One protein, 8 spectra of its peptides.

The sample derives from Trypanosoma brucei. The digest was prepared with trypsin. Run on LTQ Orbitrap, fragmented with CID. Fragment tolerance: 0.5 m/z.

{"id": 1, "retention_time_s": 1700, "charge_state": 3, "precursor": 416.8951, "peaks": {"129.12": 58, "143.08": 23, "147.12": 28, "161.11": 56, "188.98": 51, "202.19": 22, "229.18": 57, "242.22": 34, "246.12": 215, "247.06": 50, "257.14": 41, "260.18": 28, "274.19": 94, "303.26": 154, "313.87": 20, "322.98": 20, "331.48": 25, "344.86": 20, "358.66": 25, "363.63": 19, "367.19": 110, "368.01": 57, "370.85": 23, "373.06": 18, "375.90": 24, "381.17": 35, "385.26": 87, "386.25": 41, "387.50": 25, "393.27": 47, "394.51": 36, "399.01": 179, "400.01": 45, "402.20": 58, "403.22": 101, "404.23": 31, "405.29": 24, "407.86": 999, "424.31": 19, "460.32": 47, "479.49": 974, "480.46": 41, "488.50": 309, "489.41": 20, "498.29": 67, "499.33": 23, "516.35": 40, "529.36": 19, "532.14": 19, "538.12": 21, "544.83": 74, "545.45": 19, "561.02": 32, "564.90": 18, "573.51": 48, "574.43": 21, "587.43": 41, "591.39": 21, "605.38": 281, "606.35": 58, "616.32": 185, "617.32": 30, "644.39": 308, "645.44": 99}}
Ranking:
- C(cam)IEIKPDFVK - confident
Ions assigned: 147.12 is y1, 393.27 is y3, 605.38 is y5, 303.26 is y5++, 367.19 is y6++, 488.50 is y8++, 544.83 is y9++, 274.19 is b2, 403.22 is b3, 516.35 is b4, 644.39 is b5, 229.18 is y2-NH3, 479.49 is y8-H2O++, 385.26 is b3-H2O, 498.29 is b4-H2O, 246.12 is a2 or y2, 404.23 is b3 M+1, 499.33 is b4-H2O M+1, 606.35 is y5 M+1, 645.44 is b5 M+1

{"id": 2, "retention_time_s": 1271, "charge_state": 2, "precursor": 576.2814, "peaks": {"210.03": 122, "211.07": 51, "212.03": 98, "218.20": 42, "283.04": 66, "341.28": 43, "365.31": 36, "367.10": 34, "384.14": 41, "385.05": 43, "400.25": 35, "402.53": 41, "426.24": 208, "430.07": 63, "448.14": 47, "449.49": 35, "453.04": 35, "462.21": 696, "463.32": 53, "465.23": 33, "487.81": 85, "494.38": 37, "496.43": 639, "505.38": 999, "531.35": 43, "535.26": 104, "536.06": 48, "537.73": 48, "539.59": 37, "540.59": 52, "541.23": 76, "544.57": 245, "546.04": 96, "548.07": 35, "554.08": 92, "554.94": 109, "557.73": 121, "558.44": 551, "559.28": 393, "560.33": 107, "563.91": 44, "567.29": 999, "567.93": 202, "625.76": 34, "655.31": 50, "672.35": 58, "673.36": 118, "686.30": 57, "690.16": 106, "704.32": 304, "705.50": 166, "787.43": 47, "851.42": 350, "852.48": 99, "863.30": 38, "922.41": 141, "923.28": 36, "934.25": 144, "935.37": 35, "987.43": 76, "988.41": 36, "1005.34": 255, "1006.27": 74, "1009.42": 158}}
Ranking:
- AASAM(ox)QNPFAK - confident
Ions assigned: 218.20 is y2, 365.31 is y3, 462.21 is y4, 704.32 is y6, 851.42 is y7, 426.24 is y7++, 922.41 is y8, 1009.42 is y9, 505.38 is y9++, 448.14 is b5, 690.16 is b7, 787.43 is b8, 934.25 is b9, 1005.34 is b10, 686.30 is y6-H2O, 212.03 is b3-H2O, 283.04 is b4-H2O, 430.07 is b5-H2O, 672.35 is b7-H2O, 987.43 is b10-H2O, 567.29 is parent-H2O++, 463.32 is y4 M+1, 705.50 is y6 M+1, 852.48 is y7 M+1, 923.28 is y8 M+1, 935.37 is b9 M+1, 1006.27 is b10 M+1

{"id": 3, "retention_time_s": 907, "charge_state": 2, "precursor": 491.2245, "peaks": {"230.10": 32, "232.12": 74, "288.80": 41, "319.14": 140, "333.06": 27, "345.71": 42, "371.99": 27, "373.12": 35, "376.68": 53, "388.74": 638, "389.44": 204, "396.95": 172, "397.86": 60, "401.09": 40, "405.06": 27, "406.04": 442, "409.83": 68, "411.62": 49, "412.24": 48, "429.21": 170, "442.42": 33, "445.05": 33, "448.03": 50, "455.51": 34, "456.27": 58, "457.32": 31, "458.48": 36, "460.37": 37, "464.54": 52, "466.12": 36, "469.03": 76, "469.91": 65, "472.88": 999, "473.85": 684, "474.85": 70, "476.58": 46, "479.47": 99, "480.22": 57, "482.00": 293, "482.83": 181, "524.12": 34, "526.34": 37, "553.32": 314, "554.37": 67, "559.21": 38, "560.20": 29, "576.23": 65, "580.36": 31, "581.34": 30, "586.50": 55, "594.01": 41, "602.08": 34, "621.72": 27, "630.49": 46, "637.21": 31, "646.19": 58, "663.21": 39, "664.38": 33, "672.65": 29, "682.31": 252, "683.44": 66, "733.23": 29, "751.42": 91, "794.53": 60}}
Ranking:
- GNQEFSSGR - confident
Ions assigned: 232.12 is y2, 319.14 is y3, 406.04 is y4, 553.32 is y5, 682.31 is y6, 429.21 is b4, 576.23 is b5, 663.21 is b6, 396.95 is y7-H2O++, 559.21 is b5-NH3, 646.19 is b6-NH3, 733.23 is b7-NH3, 482.00 is parent-H2O++, 554.37 is y5 M+1, 683.44 is y6 M+1

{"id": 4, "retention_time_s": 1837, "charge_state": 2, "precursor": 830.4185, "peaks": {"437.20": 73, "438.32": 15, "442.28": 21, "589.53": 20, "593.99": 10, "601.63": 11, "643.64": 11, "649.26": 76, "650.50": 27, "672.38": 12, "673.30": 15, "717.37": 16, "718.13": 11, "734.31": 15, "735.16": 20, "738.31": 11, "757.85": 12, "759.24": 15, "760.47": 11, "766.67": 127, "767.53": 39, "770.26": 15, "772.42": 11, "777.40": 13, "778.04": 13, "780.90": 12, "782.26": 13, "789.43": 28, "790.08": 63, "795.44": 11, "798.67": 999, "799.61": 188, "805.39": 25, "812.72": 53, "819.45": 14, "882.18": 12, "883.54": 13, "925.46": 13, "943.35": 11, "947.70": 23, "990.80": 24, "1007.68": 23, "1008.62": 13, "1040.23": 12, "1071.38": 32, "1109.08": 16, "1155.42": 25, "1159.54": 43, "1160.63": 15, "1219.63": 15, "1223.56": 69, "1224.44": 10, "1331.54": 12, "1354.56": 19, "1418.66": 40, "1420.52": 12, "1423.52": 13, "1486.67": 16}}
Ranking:
- KLSLFM(ox)M(ox)QPDYVR - confident
Ions assigned: 437.20 is y3, 649.26 is y5, 1071.38 is y8, 1418.66 is y11, 766.67 is y12++, 442.28 is b4, 1223.56 is b10, 438.32 is y3 M+1, 1224.44 is b10 M+1

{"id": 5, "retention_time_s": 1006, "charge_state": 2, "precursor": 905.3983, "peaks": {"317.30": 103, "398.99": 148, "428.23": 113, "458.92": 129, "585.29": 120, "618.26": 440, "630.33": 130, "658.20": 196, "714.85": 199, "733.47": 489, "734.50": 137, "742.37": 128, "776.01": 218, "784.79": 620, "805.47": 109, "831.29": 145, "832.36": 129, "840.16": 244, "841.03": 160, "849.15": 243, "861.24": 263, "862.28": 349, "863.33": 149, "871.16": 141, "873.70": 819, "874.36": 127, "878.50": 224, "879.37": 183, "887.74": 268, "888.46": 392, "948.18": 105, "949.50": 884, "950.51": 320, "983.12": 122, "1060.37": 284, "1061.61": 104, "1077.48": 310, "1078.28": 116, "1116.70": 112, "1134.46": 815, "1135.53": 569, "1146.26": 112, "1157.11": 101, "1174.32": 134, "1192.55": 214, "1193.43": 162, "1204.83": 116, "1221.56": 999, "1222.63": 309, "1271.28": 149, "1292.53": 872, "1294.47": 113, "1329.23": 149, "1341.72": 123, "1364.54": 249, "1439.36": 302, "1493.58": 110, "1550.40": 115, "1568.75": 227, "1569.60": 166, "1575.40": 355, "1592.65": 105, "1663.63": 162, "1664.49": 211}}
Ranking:
- IQEM(ox)ASGQSEDGDEVAK - confident
Ions assigned: 317.30 is y3, 618.26 is y6, 862.28 is y8, 949.50 is y9, 1077.48 is y10, 1134.46 is y11, 1221.56 is y12, 1292.53 is y13, 1439.36 is y14, 1568.75 is y15, 784.79 is y15++, 849.15 is y16++, 861.24 is b8, 1192.55 is b11, 1364.54 is b13, 1493.58 is b14, 1592.65 is b15, 1663.63 is b16, 428.23 is y4-H2O, 658.20 is b6-H2O, 733.47 is y7 or b7, 1060.37 is b10-NH3 or y10-NH3, 863.33 is y8 M+1, 950.51 is y9 M+1, 1135.53 is y11 M+1, 1193.43 is b11 M+1, 1222.63 is y12 M+1, 1569.60 is y15 M+1

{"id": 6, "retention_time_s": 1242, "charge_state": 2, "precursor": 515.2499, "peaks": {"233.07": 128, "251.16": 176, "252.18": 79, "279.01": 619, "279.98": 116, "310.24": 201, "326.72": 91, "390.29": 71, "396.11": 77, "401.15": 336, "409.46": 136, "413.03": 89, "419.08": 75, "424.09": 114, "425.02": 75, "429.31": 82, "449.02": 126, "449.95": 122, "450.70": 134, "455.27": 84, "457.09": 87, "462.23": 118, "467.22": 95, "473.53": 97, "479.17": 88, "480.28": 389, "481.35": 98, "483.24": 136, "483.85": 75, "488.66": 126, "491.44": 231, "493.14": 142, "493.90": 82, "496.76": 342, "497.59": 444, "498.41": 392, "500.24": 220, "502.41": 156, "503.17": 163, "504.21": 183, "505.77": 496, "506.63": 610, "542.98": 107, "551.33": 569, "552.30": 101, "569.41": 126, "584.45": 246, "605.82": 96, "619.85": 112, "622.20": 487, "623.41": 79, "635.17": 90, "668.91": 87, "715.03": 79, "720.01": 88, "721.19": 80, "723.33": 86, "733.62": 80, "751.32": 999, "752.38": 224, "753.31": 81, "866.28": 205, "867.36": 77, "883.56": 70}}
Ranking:
- YDEAAAVYK - confident
Ions assigned: 310.24 is y2, 480.28 is y4, 551.33 is y5, 622.20 is y6, 751.32 is y7, 866.28 is y8, 279.01 is b2, 479.17 is b4, 883.56 is b8, 390.29 is b3-H2O, 251.16 is a2, 506.63 is parent-H2O++, 481.35 is y4 M+1, 552.30 is y5 M+1, 752.38 is y7 M+1, 867.36 is y8 M+1

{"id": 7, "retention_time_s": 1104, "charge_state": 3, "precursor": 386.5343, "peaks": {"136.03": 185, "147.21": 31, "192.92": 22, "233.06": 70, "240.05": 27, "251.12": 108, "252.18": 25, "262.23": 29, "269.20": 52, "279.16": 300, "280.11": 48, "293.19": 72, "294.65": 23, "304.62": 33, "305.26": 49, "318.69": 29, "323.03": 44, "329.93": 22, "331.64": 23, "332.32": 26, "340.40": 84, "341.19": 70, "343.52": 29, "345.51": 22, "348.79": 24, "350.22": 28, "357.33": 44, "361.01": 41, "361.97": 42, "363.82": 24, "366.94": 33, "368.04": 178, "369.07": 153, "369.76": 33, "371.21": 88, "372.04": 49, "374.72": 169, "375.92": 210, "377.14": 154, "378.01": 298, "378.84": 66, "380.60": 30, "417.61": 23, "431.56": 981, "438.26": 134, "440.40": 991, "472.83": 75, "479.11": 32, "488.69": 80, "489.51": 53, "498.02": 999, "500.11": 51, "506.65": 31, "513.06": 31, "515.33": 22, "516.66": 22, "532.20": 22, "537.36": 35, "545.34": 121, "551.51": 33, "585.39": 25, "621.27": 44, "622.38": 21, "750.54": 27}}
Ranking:
- YDEAAAVYKK - confident
Ions assigned: 147.21 is y1, 438.26 is y3, 537.36 is y4, 340.40 is y6++, 750.54 is y7, 375.92 is y7++, 440.40 is y8++, 498.02 is y9++, 279.16 is b2, 479.11 is b4, 621.27 is b6, 488.69 is y9-H2O++, 251.12 is a2 or y7+++, 136.03 is imm(Y), 622.38 is b6 M+1

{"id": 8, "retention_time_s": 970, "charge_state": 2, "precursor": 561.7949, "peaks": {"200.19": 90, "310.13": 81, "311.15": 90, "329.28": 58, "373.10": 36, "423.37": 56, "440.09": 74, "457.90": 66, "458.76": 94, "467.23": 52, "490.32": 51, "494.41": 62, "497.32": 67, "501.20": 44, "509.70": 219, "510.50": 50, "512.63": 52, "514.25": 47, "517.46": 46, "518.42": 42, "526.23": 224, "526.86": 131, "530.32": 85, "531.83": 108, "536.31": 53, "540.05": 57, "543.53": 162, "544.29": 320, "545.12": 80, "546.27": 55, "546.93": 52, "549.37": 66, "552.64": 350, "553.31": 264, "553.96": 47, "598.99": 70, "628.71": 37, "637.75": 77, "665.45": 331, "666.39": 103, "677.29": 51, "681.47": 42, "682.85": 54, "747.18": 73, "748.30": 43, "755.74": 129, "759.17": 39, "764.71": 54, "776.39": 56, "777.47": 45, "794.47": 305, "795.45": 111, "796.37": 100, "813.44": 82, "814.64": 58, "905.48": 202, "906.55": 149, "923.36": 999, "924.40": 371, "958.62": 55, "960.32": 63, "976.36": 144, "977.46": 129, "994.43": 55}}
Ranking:
- AKEEGNALYK - confident
Ions assigned: 310.13 is y2, 423.37 is y3, 494.41 is y4, 665.45 is y6, 794.47 is y7, 923.36 is y8, 526.23 is y9++, 200.19 is b2, 329.28 is b3, 813.44 is b8, 976.36 is b9, 776.39 is y7-H2O, 905.48 is y8-H2O, 311.15 is b3-H2O, 497.32 is b5-H2O, 552.64 is parent-H2O++, 666.39 is y6 M+1, 906.55 is y8-H2O M+1, 924.40 is y8 M+1

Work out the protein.
Stress-induced protein sti1, putative (Tb05.26K5.210, Q57ZX0).

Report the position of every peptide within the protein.
GNQEFSSGR (10-18), YDEAAAVYK (87-95), YDEAAAVYKK (87-96), AASAMQNPFAK (119-129), KLSLFMMQPDYVR (144-156), AKEEGNALYK (230-239), CIEIKPDFVK (422-431), IQEMASGQSEDGDEVAK (477-493).

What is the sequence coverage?
Sequence coverage: 80/550 residues, 15%.